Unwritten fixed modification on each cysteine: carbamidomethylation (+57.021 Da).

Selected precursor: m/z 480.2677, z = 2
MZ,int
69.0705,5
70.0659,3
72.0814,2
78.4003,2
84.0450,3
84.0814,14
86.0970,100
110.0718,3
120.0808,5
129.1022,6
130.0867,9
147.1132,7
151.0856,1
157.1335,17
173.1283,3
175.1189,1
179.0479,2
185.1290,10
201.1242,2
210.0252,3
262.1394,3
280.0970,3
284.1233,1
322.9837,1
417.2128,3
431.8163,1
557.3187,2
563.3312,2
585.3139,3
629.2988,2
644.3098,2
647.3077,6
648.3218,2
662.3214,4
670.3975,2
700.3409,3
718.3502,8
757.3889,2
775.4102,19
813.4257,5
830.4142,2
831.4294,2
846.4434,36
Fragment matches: y(1) +K 147.11 | y(2) +D[Cation:Na] 284.12 | y(5) +QHL 662.32 | y(6) +I 775.41 | y(7) +A 846.44 | b(2) +IA 185.13 | b(5) +IQH 563.33 | b(7) +LD[Cation:Na] 813.43 | y(1)-H2O 129.10 | y(1)-NH3 130.09 | y(5)-H2O 644.31 | a(2) 157.13 | Imm-Q-NH3 84.05 | Imm-K-NH3 84.08 | Imm-L/I 86.10 | Imm-H 110.07
Match: IAIQHLDK with a sodium ion in place of a proton (+21.982 Da); the site is not settled
Conf.: probable
Source protein: T-complex protein 1 subunit epsilon (Cct5, P80316) | Residues: 143-150 | Precursor neutral mass: 958.521 Da

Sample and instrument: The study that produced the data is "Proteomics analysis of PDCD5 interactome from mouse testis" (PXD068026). The material is from Mus musculus. The study identifies proteins that interact with PDCD5 in mouse testis. PDCD5 was immunoprecipitated from wild type mouse testis and the co-purified proteins were identified by LC-MS/MS. Sample details: material: testis; genotype: wild type; extract: PDCD5 immunoprecipitate. Cleavage enzyme: trypsin. Data acquired on Q Exactive Plus. Multiply charged fragments may be listed at their singly charged m/z, since the data were charge-deconvoluted.